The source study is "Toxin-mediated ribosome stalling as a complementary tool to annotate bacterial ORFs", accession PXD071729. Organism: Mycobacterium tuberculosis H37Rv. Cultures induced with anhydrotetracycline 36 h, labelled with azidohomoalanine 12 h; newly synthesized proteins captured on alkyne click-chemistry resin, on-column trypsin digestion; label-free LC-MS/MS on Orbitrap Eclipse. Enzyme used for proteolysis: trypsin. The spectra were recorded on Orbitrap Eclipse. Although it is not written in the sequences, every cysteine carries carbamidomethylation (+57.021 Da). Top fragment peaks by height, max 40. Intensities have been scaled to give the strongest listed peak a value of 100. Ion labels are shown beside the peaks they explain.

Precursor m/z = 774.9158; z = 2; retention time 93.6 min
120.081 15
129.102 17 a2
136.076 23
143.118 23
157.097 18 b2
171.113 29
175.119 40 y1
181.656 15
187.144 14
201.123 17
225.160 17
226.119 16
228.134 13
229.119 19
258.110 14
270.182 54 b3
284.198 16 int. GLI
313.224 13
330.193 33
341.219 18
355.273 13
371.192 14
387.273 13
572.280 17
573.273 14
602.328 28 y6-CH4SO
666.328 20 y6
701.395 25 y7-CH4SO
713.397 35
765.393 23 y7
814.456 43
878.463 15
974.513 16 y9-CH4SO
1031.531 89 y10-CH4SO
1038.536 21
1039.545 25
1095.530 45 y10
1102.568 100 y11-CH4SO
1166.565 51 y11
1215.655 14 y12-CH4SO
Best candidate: VGLIAGCLVTSGVM[Oxidation]R, probability 0.99
Chemical formula: C65H117N19O20S2; Precursor mass error: +0.4 ppm; Explained intensity: 53%; Bonds covered: 7 of 14; Precursor neutral mass: 1547.817 Da; Order not fixed by the main ion series: V1-G2, G6-L8, T10-M14